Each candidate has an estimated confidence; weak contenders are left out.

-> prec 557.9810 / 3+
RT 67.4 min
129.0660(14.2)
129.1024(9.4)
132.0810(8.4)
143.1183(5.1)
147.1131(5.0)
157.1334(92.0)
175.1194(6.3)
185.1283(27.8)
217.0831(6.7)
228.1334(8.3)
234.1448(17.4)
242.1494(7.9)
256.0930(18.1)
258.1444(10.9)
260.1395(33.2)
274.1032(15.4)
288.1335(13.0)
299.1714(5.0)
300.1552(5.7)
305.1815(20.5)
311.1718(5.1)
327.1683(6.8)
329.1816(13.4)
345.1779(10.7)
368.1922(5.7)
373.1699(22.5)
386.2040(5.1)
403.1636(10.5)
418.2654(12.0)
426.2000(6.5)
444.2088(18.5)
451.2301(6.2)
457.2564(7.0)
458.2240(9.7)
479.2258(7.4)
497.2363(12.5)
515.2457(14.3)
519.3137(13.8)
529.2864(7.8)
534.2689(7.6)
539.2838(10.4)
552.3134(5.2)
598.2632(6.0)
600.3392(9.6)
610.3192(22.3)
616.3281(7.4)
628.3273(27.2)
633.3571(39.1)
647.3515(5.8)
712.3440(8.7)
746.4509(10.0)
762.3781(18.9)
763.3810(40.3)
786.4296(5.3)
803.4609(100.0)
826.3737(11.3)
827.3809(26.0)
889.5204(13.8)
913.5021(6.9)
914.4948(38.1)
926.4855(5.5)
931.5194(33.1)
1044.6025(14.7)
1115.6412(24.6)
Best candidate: AIDTGVALQGLNTLASK
Reliability: very high, 99%
Formula: C72H126N20O25
Intensity explained: 66%
Bond coverage: 14 of 16
Species: Sordaria macrospora
Order not fixed by the main ion series: A1-I2, T4-G5
Assignments: 129.1024 = y(1)-18 | 147.1131 = y(1) | 157.1334 = a(2) | 185.1283 = b(2) | 217.0831 = internal DT | 228.1334 = internal LN | 234.1448 = y(2) | 242.1494 = internal LQ | 256.0930 = internal DTG-18 | 258.1444 = internal TGV | 274.1032 = internal DTG | 299.1714 = internal LQG | 300.1552 = b(3) | 305.1815 = y(3) | 311.1718 = internal LNT-18 | 329.1816 = internal LNT | 373.1699 = internal DTGV | 386.2040 = internal GLNT | 418.2654 = y(4) | 457.2564 = y(9)-18(2+) | 458.2240 = b(5) | 519.3137 = y(5) | 539.2838 = b(6)-18 | 610.3192 = b(7)-18 | 616.3281 = y(6)-17 | 628.3273 = b(7) | 633.3571 = y(6) | 786.4296 = y(8)-17 | 803.4609 = y(8) | 913.5021 = y(9)-18 | 914.4948 = y(9)-17 | 926.4855 = b(10) | 931.5194 = y(9) | 1044.6025 = y(10) | 1115.6412 = y(11)

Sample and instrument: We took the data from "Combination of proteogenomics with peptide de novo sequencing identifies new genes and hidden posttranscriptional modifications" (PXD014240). Sampled organism(s): Sordaria macrospora. Conditions of this sample: strain: R19027 (wild type); genotype: wild type; genome: PRJNA391581; material: mycelium; time: 7 days; medium: BMM liquid medium; method: trypsin digestion, pH 8. The sample was digested using trypsin.